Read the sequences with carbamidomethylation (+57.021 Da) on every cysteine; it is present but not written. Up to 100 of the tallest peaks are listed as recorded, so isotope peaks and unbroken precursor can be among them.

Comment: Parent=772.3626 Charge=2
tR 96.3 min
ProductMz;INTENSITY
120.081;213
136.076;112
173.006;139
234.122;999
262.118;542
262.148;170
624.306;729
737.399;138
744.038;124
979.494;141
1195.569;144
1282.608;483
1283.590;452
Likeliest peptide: NFSSENQISQFSR - 99%
Calculated mass: 1542.7063 Da | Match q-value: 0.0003 | Protein match: SSD domain-containing protein (THAPSDRAFT_21161, B8BTM9) | Order taken from the database: N1-F2, S4-E5, N6-Q7, S9-F11, S12-R13
Peak annotations:
120.081 → immonium F
234.122 → a2
262.118 → b2
262.148 → y2
624.306 → y5
737.399 → y6
979.494 → y8
1195.569 → y10
1282.608 → y11

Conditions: Conditions of this sample: organism: Thalassiosira pseudonana; strain: CCMP1335; material: whole cells; treatment: zinc added (no cobalt); time: log phase; medium: EDTA-buffered trace metal seawater medium. The protease here was trypsin. Instrument used: Q Exactive.